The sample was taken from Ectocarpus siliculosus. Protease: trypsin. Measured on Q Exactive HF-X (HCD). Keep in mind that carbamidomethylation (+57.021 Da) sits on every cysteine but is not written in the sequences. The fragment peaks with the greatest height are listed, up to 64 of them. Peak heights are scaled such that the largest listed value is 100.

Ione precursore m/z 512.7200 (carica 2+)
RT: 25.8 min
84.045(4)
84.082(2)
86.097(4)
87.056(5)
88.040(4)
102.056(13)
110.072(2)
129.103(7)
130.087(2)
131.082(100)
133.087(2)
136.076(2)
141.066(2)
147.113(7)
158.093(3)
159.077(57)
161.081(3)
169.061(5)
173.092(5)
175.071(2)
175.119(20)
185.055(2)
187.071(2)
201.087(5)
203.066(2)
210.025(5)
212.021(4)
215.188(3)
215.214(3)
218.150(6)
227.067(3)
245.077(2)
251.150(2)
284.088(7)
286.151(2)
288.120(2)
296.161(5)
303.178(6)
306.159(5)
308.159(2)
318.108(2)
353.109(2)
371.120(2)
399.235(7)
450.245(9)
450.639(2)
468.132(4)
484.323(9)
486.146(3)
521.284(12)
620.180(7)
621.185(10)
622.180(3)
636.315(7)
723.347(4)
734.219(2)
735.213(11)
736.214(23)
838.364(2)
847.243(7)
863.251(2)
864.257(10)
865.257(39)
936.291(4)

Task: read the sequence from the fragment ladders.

Precursor (2+) at m/z 512.7200: neutral mass 1023.425 Da.

With water plus a proton (19.018) as the starting point, the y ladder from the C-terminus reads:
y1 175.119: +156.101 = R
y2 303.178: +128.059 = Q
y3 450.245: +147.067 = F
y4 521.284: +71.039 = A
y5 636.315: +115.031 = D
y6 723.347: +87.032 = S
y7 838.364: +115.017 = D
Beyond the last y ion, up to the whole peptide (MH+): 186.07 = possibly W, or A + D, or E + G

That gives <186.07>DSDAFQR; these steps do not settle the rest.

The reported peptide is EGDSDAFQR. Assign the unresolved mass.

The gap of 186.07 is EG, calculated 186.064.
The whole peptide comes to 1023.426 Da, against 1023.425 measured.

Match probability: 0.99
Annotation:
159.08: a2
175.12: y1
102.06: a1
521.28: y4
450.25: y3
284.09: b3-H2O
636.32: y5
303.18: y2
169.06: b2-H2O
84.05: imm. E-H2O
723.35: y6
88.04: imm. D
486.15: b5-H2O
158.09: y1-NH3
286.15: y2-NH3
838.36: y7
371.12: b4-H2O
187.07: b2